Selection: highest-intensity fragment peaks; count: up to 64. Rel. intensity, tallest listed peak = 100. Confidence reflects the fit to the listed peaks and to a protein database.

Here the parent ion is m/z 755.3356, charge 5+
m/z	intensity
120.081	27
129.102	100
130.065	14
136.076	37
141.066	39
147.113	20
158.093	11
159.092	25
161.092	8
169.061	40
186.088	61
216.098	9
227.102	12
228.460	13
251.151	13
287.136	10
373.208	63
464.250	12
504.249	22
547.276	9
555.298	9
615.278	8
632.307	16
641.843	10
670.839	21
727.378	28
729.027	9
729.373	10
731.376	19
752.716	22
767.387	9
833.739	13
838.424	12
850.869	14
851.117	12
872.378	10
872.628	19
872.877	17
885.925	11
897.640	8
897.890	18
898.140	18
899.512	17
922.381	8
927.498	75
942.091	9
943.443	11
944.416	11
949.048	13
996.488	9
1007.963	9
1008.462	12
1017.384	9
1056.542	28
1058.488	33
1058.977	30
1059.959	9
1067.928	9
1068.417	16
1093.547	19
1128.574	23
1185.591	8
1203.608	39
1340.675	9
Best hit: ANTSGDFEKDDDAYKTEDSDDIHFEPVVQMPEK [very strong]
Calculated monoisotopic mass: 3771.6370 Da
Explained intensity: 61%
Residues whose order the peaks leave open: A1-N2, S4-K15, S19-D21, P26-V27, P31-E32
Ions assigned:
120.081	27	Imm-F
129.102	100	y1-H2O
130.065	14	unknown
136.076	37	Imm-Y
141.066	39	unknown
147.113	20	y1
158.093	11	a2
159.092	25	unknown
161.092	8	unknown
169.061	40	b2-NH3
186.088	61	b2
216.098	9	int NT
227.102	12	int EP
228.460	13	unknown
251.151	13	int IH
287.136	10	b3
373.208	63	y3
464.250	12	y8²⁺
504.249	22	y4
547.276	9	unknown
555.298	9	int PVVQM
615.278	8	y5-NH3
632.307	16	y5
641.843	10	unknown
670.839	21	y11²⁺
727.378	28	y12²⁺
729.027	9	unknown
729.373	10	unknown
731.376	19	y6
752.716	22	unknown
767.387	9	unknown
833.739	13	unknown
838.424	12	unknown
850.869	14	unknown
851.117	12	unknown
872.378	10	unknown
872.628	19	unknown
872.877	17	unknown
885.925	11	y15²⁺
897.640	8	unknown
897.890	18	unknown
898.140	18	unknown
899.512	17	unknown
922.381	8	unknown
927.498	75	y8
942.091	9	unknown
943.443	11	y16²⁺
944.416	11	unknown
949.048	13	unknown
996.488	9	unknown
1007.963	9	y17²⁺
1008.462	12	y17²⁺ M+1
1017.384	9	unknown
1056.542	28	y9
1058.488	33	y18²⁺
1058.977	30	unknown
1059.959	9	unknown
1067.928	9	unknown
1068.417	16	unknown
1093.547	19	unknown
1128.574	23	unknown
1185.591	8	y10-H2O
1203.608	39	y10
1340.675	9	y11

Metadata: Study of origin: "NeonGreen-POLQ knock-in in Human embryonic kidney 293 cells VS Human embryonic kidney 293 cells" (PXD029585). This sample is of Homo sapiens origin. Pull-down of endogenously NeonGreen-tagged DNA polymerase theta (Polθ) from nuclear extracts of HEK-293T knock-in cells to identify its binding partners, compared with the same beads incubated in extracts of untagged parental HEK cells. The study addresses how Polθ repairs DNA double-strand breaks in mitosis and interacts with homologous recombination proteins; three independent experiments were analysed. Sample conditions: strain: HEK-293T; material: nuclear extract; extract: mNeonGreen-Trap immunoprecipitation. Peptides were generated by digestion with trypsin. Note that the data were acquired on Orbitrap Exploris 480 with HCD fragmentation.